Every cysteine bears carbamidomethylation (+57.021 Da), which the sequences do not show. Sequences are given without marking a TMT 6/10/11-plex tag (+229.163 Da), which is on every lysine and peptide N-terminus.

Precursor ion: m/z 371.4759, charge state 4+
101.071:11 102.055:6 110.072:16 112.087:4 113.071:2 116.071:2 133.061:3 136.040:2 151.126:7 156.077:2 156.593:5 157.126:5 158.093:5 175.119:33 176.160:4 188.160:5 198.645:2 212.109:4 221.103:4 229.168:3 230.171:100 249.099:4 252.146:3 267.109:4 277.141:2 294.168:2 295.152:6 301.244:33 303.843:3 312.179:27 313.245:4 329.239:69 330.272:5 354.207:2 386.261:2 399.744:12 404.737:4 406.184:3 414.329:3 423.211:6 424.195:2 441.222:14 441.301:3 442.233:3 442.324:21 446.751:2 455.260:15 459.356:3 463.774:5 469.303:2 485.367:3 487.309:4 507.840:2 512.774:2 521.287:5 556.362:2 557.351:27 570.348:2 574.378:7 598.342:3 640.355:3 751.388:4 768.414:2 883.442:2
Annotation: tag ion at 230.171, b(1) at 329.239, y(1) at 175.119, a(1) at 301.244, y(2) at 312.179, b(3) at 557.351, b(2) at 442.324, imm. H at 110.072, y(5)-NH3++ at 455.260, y(3) at 441.222, y(4)++ at 399.744, imm. Q at 101.071, y(3)-H2O at 423.211, imm. E at 102.055, y(2)-NH3 at 295.152, y(6)++ at 521.287, y(5)++ at 463.774, y(1)-NH3 at 158.093, y(2)++ at 156.593, internal-EH-H2O at 249.099, internal-KE at 487.309, internal-EH at 267.109, y(3)-H2O++ at 212.109, imm. R-NH3 at 112.087, a(2) at 414.329, y(3)-NH3 at 424.195, y(2)-H2O at 294.168, y(6)-NH3++ at 512.774
Likeliest peptide: VLDQKEHR [99%]
Calculated mass: 1481.8720 Da; Organism: Mus musculus; Observed mass: 1481.874 Da; Residues the ladder does not order: none

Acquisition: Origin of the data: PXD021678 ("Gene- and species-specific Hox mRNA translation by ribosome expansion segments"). The sample under study is from Mus musculus. The study asks how a stem-loop in the 5' UTR of mouse Hoxa9 mRNA recruits ribosomes through rRNA expansion segment ES9S. RNA-protein complexes were pulled down with 4xS1m-aptamer fusion RNAs (Hoxa9 elements P3 and P4 in C3H/10T1/2 cell lysate; Hoxa9 IRES180 and an unrelated viral IRES in E11.5 embryo lysate) against an aptamer-only control, and quantified by TMT 6plex. The sample: strain: C3H/10T1/2; material: cell lysate; extract: 4xS1m aptamer RNA pulldown, RNase A eluate. Proteolysis was carried out with trypsin. The mass spectrometer used was LTQ Orbitrap Elite, with HCD as the fragmentation method.